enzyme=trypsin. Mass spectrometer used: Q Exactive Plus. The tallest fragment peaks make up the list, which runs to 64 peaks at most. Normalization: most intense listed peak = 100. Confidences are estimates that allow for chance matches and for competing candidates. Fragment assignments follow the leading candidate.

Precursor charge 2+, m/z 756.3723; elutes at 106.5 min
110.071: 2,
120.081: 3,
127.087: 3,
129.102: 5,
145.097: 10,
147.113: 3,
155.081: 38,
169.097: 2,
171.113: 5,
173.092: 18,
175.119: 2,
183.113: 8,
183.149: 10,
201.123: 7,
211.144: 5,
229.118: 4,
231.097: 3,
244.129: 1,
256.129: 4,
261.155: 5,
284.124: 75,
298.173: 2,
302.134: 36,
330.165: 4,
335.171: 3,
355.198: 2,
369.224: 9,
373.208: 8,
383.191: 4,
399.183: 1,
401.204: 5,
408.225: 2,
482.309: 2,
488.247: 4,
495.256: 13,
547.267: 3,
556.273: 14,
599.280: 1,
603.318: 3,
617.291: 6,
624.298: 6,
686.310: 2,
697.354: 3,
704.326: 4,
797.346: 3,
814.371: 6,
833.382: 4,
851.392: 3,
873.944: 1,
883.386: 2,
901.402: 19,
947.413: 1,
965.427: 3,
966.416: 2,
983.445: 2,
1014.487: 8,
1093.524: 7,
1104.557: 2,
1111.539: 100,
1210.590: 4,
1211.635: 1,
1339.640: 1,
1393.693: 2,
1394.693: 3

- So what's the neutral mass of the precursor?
  In daltons, 1510.730, from (m/z − 1.00728) × 2.

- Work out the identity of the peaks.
  147.113 y1, 261.155 y2, 408.225 y3, 495.256 y4, 624.298 y5, 814.371 y6, 901.402 y7, 1014.487 y8, 1111.539 y9, 556.273 y9^2, 1339.640 y11, 173.092 b2, 302.134 b3, 401.204 b4, 129.102 y1-H2O, 244.129 y2-NH3, 797.346 y6-NH3, 883.386 y7-H2O, 1093.524 y9-H2O, 547.267 y9-H2O^2, 155.081 b2-H2O, 284.124 b3-H2O, 383.191 b4-H2O, 145.097 a2, 373.208 a4, 183.113 internal-LS-H2O, 183.149 internal-PL-CO, 201.123 internal-LS, 211.144 internal-PL, 229.118 internal-EV, 231.097 internal-TE, 298.173 internal-PLS, 330.165 internal-TEV, 488.247 internal-PLSW(+3.99), 617.291 internal-PLSW(+3.99)E, 704.326 internal-PLSW(+3.99)ES, 120.081 immonium F

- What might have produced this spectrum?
  1. ATEVPLSW(+3.99)ESFNK | 0.90